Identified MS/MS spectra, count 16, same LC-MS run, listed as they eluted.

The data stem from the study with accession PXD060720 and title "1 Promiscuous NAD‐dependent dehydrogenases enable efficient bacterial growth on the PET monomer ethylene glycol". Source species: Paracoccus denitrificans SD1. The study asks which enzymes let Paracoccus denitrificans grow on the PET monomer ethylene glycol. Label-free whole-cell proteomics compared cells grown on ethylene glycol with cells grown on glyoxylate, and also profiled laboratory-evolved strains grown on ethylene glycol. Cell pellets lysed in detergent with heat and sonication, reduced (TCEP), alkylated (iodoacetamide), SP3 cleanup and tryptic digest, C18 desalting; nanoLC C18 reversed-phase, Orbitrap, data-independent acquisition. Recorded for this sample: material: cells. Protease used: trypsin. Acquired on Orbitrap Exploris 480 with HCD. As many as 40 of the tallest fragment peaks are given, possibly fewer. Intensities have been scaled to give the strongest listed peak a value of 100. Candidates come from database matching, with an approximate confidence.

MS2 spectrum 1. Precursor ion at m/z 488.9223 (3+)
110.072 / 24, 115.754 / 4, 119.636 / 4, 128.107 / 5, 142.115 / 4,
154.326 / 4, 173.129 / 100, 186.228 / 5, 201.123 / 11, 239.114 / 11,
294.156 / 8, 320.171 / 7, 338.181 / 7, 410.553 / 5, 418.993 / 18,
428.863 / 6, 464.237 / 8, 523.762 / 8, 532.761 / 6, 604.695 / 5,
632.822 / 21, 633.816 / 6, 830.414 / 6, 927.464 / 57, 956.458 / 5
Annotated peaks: 110.072 [imm(H)] | 173.129 [a2] | 201.123 [b2] | 239.114 [TH internal] | 320.171 [VTH-H2O internal] | 338.181 [VTH internal] | 464.237 [y8²⁺] | 523.762 [y9-H2O²⁺] | 532.761 [y9²⁺] | 632.822 [y11²⁺] | 830.414 [y7] | 927.464 [y8]
Suggested sequence: SIVTHPSTTTHQR (90%)
Elemental formula: C61H101N21O21 | Theoretical neutral mass: 1463.7481 Da | Mass error: -2.1 ppm

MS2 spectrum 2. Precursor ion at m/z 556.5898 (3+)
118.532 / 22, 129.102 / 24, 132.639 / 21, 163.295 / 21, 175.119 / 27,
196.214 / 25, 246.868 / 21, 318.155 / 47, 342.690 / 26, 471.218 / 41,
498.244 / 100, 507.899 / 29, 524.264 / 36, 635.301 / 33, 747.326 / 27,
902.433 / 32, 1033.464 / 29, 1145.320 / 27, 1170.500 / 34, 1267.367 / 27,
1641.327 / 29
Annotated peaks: 175.119 [y1] | 318.155 [y5²⁺] | 498.244 [y4] | 635.301 [y5] | 747.326 [b13²⁺] | 1033.464 [b9]
Suggested sequence: SRAESIEEMHHADR (90%)
Elemental formula: C66H106N24O25S | Theoretical neutral mass: 1666.7482 Da | Mass error: -0.4 ppm

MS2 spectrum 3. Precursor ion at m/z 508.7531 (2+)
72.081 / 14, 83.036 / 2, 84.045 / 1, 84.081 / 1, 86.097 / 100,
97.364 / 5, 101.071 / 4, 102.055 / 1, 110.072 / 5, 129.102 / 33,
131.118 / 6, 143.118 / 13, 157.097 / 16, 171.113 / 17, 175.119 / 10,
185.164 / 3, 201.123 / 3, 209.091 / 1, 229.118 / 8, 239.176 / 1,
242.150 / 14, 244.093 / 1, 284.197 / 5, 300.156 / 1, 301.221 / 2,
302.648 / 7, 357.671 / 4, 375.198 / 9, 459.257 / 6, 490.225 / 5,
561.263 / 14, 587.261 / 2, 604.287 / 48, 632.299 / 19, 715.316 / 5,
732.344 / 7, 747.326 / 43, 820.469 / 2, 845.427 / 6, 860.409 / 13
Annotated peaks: 72.081 [imm(V)] | 84.045 [imm(E-H2O)] | 86.097 [imm(L/I)] | 102.055 [imm(E)] | 129.102 [a2] | 157.097 [b2] | 175.119 [y1] | 201.123 [ID-CO internal] | 229.118 [ID internal] | 300.156 [IDA internal] | 375.198 [y3] | 490.225 [y4] | 561.263 [y5] | 632.299 [y6] | 747.326 [y7] | 860.409 [y8]
Suggested sequence: GVIDAADAER (99%)
Elemental formula: C41H69N13O17 | Theoretical neutral mass: 1015.4934 Da | Mass error: -1.8 ppm
Looks chimeric with: AVIQPGGSMR (2+, m/z 508.27): 171.113 [b2] | 284.197 [b3] | 604.287 [y6] | 732.344 [y7] | 845.427 [y8]

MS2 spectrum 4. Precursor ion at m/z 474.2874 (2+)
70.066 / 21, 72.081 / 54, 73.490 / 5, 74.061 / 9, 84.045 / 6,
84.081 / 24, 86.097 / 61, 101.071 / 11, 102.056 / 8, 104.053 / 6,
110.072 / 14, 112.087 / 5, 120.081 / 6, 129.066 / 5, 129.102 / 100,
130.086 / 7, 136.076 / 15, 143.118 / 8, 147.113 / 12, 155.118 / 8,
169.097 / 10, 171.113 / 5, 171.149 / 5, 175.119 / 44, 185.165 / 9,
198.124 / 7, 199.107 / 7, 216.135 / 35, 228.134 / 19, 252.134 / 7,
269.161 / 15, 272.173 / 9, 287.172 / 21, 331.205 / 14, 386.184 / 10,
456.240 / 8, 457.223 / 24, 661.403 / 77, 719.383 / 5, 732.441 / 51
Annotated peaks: 70.066 [imm(P)] | 84.081 [imm(K-NH3)] | 86.097 [imm(L/I)] | 112.087 [imm(R-NH3)] | 136.076 [imm(Y)] | 169.097 [AP internal] | 175.119 [y1] | 198.124 [b2-H2O] | 199.107 [b2-NH3] | 216.135 [b2] | 269.161 [b3-H2O] | 287.172 [b3] | 331.205 [y5²⁺] | 661.403 [y5] | 732.441 [y6]
Suggested sequence: SKAPLIYR (90%)
Elemental formula: C44H74N12O11 | Theoretical neutral mass: 946.5600 Da | Mass error: +0.3 ppm

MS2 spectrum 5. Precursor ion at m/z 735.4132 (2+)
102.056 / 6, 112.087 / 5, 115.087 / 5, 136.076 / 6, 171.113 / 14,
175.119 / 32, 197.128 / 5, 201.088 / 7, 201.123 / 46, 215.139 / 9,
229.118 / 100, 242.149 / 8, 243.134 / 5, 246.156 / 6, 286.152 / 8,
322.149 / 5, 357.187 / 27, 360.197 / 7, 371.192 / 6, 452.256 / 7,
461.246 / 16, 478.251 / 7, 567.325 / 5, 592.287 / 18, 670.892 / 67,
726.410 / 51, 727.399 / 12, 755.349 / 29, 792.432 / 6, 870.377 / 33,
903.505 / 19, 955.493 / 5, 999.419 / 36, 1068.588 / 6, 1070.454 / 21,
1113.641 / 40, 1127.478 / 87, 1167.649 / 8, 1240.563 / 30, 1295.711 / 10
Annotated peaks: 102.056 [a1] | 112.087 [imm(R-NH3)] | 136.076 [imm(Y)] | 175.119 [y1] | 201.088 [b2] | 286.152 [y2-NH3] | 357.187 [b3] | 452.256 [y7²⁺] | 478.251 [b8²⁺] | 567.325 [b5] | 670.892 [y11²⁺] | 726.410 [parent-H2O²⁺] | 792.432 [b7] | 903.505 [y7] | 955.493 [b8] | 1068.588 [b9] | 1113.641 [y9] | 1167.649 [b10] | 1295.711 [b11]
Suggested sequence: EARPLPQYLVQR (99%)
Elemental formula: C66H108N20O18 | Theoretical neutral mass: 1468.8150 Da | Mass error: -2.2 ppm

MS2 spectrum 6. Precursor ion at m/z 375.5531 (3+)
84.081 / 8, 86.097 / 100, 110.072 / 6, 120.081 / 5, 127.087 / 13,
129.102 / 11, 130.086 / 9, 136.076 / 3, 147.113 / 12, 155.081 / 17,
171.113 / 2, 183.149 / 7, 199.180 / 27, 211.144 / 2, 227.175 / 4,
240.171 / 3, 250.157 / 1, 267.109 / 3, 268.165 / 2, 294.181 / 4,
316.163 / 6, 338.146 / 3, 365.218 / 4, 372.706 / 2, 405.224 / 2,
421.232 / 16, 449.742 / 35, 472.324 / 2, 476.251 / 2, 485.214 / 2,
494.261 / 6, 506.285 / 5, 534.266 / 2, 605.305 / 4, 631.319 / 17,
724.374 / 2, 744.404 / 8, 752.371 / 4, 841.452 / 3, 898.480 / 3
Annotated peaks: 84.081 [imm(K-NH3)] | 86.097 [imm(L/I)] | 110.072 [imm(H)] | 120.081 [imm(F)] | 127.087 [GP-CO internal] | 129.102 [y1-H2O] | 130.086 [y1-NH3] | 147.113 [y1] | 155.081 [GP internal] | 171.113 [LG internal] | 183.149 [PI-CO internal] | 199.180 [a2] | 211.144 [PI internal] | 227.175 [b2] | 267.109 [HE internal] | 268.165 [LGP internal] | 294.181 [y2] | 316.163 [y5²⁺] | 338.146 [HEA internal] | 365.218 [y3] | 372.706 [y6²⁺] | 405.224 [GPIH internal] | 421.232 [y7²⁺] | 449.742 [y8²⁺] | 476.251 [y4-H2O] | 485.214 [HEAF internal] | 494.261 [y4] | 506.285 [y9²⁺] | 631.319 [y5] | 744.404 [y6] | 841.452 [y7] | 898.480 [y8]
Suggested sequence: LLGPIHEAFK (99%)
Elemental formula: C54H85N13O13 | Theoretical neutral mass: 1123.6390 Da | Mass error: -1.3 ppm

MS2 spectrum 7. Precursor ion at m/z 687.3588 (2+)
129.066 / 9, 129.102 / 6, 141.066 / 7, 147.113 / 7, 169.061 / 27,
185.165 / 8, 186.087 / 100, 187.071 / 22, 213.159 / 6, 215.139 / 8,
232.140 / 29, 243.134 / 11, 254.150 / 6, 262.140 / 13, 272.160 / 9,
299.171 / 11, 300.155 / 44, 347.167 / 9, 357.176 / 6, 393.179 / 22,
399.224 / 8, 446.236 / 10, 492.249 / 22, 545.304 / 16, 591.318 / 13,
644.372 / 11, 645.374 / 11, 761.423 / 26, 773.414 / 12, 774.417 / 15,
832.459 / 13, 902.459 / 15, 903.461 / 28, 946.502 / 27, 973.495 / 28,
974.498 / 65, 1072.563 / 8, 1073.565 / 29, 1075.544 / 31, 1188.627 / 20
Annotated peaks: 129.066 [AG internal] | 129.102 [y1-H2O] | 147.113 [y1] | 169.061 [b2-NH3] | 185.165 [LV-CO internal] | 186.087 [b2] | 213.159 [LV internal] | 215.139 [IE-CO internal] | 243.134 [IE internal] | 262.140 [y2] | 299.171 [b3] | 357.176 [IEN internal] | 393.179 [y3] | 492.249 [y4] | 591.318 [y5] | 761.423 [y7] | 832.459 [y8] | 946.502 [y9] | 1075.544 [y10] | 1188.627 [y11]
Suggested sequence: GQIENAGLVVMDK (99%)
Elemental formula: C58H100N16O20S | Theoretical neutral mass: 1372.7021 Da | Mass error: +0.7 ppm

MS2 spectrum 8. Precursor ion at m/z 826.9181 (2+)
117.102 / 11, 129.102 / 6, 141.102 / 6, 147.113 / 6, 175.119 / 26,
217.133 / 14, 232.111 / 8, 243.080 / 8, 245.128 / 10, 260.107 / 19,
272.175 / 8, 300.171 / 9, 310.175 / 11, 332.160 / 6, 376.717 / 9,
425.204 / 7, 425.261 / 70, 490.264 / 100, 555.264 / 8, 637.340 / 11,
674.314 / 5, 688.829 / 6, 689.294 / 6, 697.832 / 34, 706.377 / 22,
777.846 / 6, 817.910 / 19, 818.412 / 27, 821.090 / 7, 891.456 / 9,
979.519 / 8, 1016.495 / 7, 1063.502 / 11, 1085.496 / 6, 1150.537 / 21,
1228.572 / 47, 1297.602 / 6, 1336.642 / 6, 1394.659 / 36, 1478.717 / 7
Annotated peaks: 175.119 [y1] | 272.175 [a2] | 300.171 [b2] | 425.261 [y3] | 490.264 [y7²⁺] | 555.264 [DWRP internal] | 637.340 [y5] | 674.314 [b6] | 817.910 [parent-H2O²⁺] | 818.412 [parent-NH3²⁺] | 979.519 [y7] | 1016.495 [b8] | 1228.572 [b10] | 1336.642 [y11-NH3] | 1478.717 [b12]
Suggested sequence: IWTSADWRPDHLR (90%)
Elemental formula: C75H109N23O20 | Theoretical neutral mass: 1651.8219 Da | Mass error: -0.2 ppm

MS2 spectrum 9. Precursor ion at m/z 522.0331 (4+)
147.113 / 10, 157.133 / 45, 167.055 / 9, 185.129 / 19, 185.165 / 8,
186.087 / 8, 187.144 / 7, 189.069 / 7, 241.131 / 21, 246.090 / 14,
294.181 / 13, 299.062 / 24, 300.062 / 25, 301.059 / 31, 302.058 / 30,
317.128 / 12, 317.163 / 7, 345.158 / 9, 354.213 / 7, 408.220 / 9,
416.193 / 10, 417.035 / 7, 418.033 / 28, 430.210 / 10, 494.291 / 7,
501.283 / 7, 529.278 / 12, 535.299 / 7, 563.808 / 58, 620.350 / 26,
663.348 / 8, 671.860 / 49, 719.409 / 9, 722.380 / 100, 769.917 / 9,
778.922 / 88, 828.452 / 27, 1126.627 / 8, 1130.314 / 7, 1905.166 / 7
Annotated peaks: 147.113 [y1] | 157.133 [a2] | 185.129 [b2] | 186.087 [AGG internal] | 189.069 [GM internal] | 246.090 [GGM internal] | 294.181 [y2] | 317.128 [AGGM internal] | 345.158 [GGMV internal] | 408.220 [y3] | 430.210 [b5] | 501.283 [a6] | 529.278 [b6] | 535.299 [y9²⁺] | 563.808 [y10²⁺] | 620.350 [y11²⁺] | 663.348 [y12-NH3²⁺] | 671.860 [y12²⁺] | 719.409 [y6] | 722.380 [y13²⁺] | 769.917 [y14-H2O²⁺] | 778.922 [y14²⁺] | 828.452 [y15²⁺]
Suggested sequence: LAGGMVLTCLGGHRPTLNFK (90%)

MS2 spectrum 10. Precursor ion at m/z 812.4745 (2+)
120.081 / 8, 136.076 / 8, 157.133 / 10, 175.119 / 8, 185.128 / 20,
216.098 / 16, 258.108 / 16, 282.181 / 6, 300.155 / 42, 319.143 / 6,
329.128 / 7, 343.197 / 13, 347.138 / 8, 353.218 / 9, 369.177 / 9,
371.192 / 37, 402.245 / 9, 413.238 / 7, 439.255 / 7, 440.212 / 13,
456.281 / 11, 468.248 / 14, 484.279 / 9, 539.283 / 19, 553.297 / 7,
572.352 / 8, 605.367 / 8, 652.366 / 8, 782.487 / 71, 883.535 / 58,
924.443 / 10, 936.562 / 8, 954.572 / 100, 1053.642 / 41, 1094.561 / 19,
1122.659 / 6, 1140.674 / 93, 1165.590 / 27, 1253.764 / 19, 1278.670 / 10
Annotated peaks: 157.133 [a2] | 175.119 [y1] | 185.128 [b2] | 258.108 [ADA internal] | 300.155 [b3] | 343.197 [a4] | 371.192 [b4] | 402.245 [y4] | 456.281 [a5] | 484.279 [b5] | 553.297 [b6-H2O] | 572.352 [y6] | 652.366 [b7-H2O] | 782.487 [y8] | 883.535 [y9] | 936.562 [y10-H2O] | 954.572 [y10] | 1053.642 [y11] | 1122.659 [y12-H2O] | 1140.674 [y12] | 1253.764 [y13]
Suggested sequence: LADALSVATPIGLGLGR (99%)
Elemental formula: C72H126N20O22 | Theoretical neutral mass: 1622.9356 Da | Mass error: -0.7 ppm

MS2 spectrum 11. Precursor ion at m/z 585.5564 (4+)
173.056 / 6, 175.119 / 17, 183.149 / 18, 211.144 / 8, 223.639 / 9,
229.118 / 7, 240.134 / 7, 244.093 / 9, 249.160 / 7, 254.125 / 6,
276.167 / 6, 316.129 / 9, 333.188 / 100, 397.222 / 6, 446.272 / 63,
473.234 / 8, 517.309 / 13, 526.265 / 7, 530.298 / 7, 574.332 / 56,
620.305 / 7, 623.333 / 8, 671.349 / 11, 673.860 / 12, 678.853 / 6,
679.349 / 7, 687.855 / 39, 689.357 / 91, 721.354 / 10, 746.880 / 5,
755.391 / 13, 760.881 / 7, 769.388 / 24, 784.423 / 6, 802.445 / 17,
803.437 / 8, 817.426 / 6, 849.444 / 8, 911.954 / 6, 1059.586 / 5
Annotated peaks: 173.056 [DG internal] | 175.119 [y1] | 183.149 [PI-CO internal] | 211.144 [PI internal] | 223.639 [y4²⁺] | 229.118 [LD internal] | 240.134 [b2-NH3] | 244.093 [DGA internal] | 276.167 [y2] | 316.129 [WE internal] | 333.188 [y3] | 397.222 [PIW internal] | 446.272 [y4] | 473.234 [b4] | 517.309 [y5] | 526.265 [PIWE internal] | 530.298 [b9²⁺] | 574.332 [y6] | 620.305 [b5] | 623.333 [b10²⁺] | 671.349 [y7-H2O] | 678.853 [b11-H2O²⁺] | 679.349 [b11-NH3²⁺] | 687.855 [b11²⁺] | 689.357 [y7] | 721.354 [b6] | 760.881 [b12-NH3²⁺] | 769.388 [b12²⁺] | 784.423 [y8-H2O] | 802.445 [y8] | 849.444 [b7] | 911.954 [b15²⁺] | 1059.586 [b9]
Suggested sequence: KQSEFTKPIWEYLDGAIGTR (99%)
Elemental formula: C107H163N27O32 | Theoretical neutral mass: 2338.1957 Da | Mass error: +0.3 ppm

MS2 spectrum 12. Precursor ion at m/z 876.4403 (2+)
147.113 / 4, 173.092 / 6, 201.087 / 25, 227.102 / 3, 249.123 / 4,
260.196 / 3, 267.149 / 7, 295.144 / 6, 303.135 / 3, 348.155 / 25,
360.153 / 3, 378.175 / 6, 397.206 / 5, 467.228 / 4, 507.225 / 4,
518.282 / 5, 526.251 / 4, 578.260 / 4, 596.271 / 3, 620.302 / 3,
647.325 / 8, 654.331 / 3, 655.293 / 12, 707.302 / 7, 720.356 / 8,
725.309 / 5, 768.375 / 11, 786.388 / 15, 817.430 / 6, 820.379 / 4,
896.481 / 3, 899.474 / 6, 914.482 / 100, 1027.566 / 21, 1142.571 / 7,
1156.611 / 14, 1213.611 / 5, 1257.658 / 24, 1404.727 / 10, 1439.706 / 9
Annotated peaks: 147.113 [y1] | 173.092 [a2] | 201.087 [b2] | 249.123 [FT internal] | 260.196 [y2] | 267.149 [FF-CO internal] | 295.144 [FF internal] | 348.155 [b3] | 397.206 [ELPG internal] | 518.282 [y4] | 526.251 [PGIEE internal] | 578.260 [b5-H2O] | 596.271 [b5] | 647.325 [y5] | 655.293 [PGIEEE internal] | 707.302 [b6-H2O] | 725.309 [b6] | 817.430 [y7] | 914.482 [y8] | 1027.566 [y9] | 1156.611 [y10] | 1257.658 [y11] | 1404.727 [y12]
Suggested sequence: AEFFTELPGIEEEIK (99%)
Elemental formula: C81H122N16O27 | Theoretical neutral mass: 1750.8665 Da | Mass error: -0.3 ppm
Looks chimeric with: VTLPEAGWLPEGWAAR (2+, m/z 876.96): 786.388 [y7] | 899.474 [y8] | 1142.571 [y10] | 1213.611 [y11] | 1439.706 [y13]

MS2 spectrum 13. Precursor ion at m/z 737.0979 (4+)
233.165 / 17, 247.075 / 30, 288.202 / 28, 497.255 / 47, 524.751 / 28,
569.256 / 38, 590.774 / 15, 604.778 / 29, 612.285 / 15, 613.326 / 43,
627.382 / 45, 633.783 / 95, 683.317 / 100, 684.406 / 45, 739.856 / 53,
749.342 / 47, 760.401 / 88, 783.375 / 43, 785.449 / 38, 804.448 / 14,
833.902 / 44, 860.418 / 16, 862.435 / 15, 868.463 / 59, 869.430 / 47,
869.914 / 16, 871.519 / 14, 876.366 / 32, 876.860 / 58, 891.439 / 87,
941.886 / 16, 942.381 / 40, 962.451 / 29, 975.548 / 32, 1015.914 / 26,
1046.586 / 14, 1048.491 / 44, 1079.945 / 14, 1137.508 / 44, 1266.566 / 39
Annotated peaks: 247.075 [MD internal] | 497.255 [y4] | 524.751 [y9²⁺] | 569.256 [b10²⁺] | 604.778 [b11²⁺] | 612.285 [y5] | 613.326 [b6] | 633.783 [y11²⁺] | 683.317 [y12²⁺] | 739.856 [y13²⁺] | 749.342 [y6] | 760.401 [b7] | 783.375 [y14²⁺] | 833.902 [y15²⁺] | 860.418 [y16-H2O²⁺] | 862.435 [y7] | 869.430 [y16²⁺] | 891.439 [b8] | 962.451 [y18²⁺] | 1048.491 [y9] | 1137.508 [b10] | 1266.566 [y11]
Suggested sequence: KGQADIFMMDAATSLVSMGEIHDHANR (99%)
Elemental formula: C123H197N37O41S3 | Theoretical neutral mass: 2944.3630 Da | Mass error: -0.2 ppm

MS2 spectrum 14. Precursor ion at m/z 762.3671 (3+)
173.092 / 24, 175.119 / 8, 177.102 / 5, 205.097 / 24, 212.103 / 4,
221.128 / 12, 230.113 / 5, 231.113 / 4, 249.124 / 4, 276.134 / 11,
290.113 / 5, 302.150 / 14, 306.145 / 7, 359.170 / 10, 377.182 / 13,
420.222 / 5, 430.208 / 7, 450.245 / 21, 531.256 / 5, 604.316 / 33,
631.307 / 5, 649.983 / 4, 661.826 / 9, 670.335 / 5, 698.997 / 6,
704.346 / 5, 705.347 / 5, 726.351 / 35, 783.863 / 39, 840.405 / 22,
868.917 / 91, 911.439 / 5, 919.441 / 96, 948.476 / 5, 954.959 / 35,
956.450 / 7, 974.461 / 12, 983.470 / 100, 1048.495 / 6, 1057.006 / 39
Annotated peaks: 173.092 [b2] | 175.119 [y1] | 177.102 [FG-CO internal] | 205.097 [FG internal] | 212.103 [GAT-H2O internal] | 221.128 [TF-CO internal] | 230.113 [GAT internal] | 231.113 [TF-H2O internal] | 249.124 [TF internal] | 276.134 [QF internal] | 302.150 [b3-H2O] | 306.145 [TFG internal] | 359.170 [b4-H2O] | 377.182 [b4] | 430.208 [b5-H2O] | 450.245 [y3] | 531.256 [b6-H2O] | 604.316 [y9²⁺] | 661.826 [y10²⁺] | 704.346 [y5-NH3] | 726.351 [y11²⁺] | 783.863 [y12²⁺] | 840.405 [y13²⁺] | 868.917 [y14²⁺] | 919.441 [y15²⁺] | 948.476 [y7-NH3] | 954.959 [y16²⁺] | 974.461 [y17-H2O²⁺] | 983.470 [y17²⁺] | 1048.495 [y18-NH3²⁺] | 1057.006 [y18²⁺]
Suggested sequence: ATFGATGLDEDLEMIRDQFR (99%)
Elemental formula: C98H153N27O34S | Theoretical neutral mass: 2284.0794 Da | Mass error: +0.0 ppm

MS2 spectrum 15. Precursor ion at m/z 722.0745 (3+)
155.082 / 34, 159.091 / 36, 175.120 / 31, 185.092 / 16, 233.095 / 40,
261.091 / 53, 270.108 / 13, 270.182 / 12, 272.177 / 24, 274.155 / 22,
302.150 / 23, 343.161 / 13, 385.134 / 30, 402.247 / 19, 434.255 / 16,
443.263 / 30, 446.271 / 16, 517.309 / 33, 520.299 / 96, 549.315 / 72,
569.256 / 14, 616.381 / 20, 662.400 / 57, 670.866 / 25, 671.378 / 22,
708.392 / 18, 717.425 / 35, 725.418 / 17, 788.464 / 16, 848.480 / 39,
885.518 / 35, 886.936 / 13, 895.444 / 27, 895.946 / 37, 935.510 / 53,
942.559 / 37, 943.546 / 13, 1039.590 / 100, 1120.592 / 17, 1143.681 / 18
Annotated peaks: 155.082 [PG internal] | 175.120 [y1] | 270.182 [GLV internal] | 302.150 [PGF internal] | 343.161 [b3] | 434.255 [y9-H2O²⁺] | 443.263 [y9²⁺] | 446.271 [y4] | 517.309 [y5] | 520.299 [y11²⁺] | 616.381 [y6] | 670.866 [y14²⁺] | 708.392 [b7-NH3] | 717.425 [y7] | 725.418 [b7] | 788.464 [y8] | 885.518 [y9] | 1039.590 [y11]
Suggested sequence: LNDLGLVVPGFPGPATVAGTIR (99%)
Elemental formula: C99H162N26O28 | Theoretical neutral mass: 2163.2052 Da | Mass error: -1.6 ppm

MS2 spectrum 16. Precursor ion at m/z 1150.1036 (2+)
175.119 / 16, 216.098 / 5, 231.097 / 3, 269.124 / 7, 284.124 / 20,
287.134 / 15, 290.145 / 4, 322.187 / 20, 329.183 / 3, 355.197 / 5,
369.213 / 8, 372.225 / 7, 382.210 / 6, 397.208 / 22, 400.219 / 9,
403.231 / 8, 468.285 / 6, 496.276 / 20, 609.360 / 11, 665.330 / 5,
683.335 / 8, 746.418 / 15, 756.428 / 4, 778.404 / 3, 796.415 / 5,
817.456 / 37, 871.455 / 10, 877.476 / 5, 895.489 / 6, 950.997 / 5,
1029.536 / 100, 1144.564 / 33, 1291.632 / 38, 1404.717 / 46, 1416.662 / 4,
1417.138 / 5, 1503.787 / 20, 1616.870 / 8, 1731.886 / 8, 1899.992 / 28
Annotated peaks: 175.119 [y1] | 216.098 [SAG internal] | 284.124 [PAD internal] | 287.134 [SAGA internal] | 290.145 [y2] | 329.183 [b4] | 372.225 [a5] | 382.210 [b5-H2O] | 397.208 [PADL internal] | 400.219 [b5] | 403.231 [y3] | 496.276 [PADLV internal] | 609.360 [PADLVL internal] | 665.330 [b8-H2O] | 683.335 [b8] | 746.418 [y6] | 778.404 [b9-H2O] | 796.415 [b9] | 817.456 [y7] | 877.476 [b10-H2O] | 895.489 [b10] | 1029.536 [y9] | 1144.564 [y10] | 1291.632 [y11] | 1404.717 [y12] | 1503.787 [y13] | 1616.870 [y14] | 1731.886 [y15] | 1899.992 [y17]
Suggested sequence: LSAGAPADLVLFDPDAPFVLDR (99%)
Elemental formula: C106H163N25O32 | Theoretical neutral mass: 2298.1896 Da | Mass error: +1.3 ppm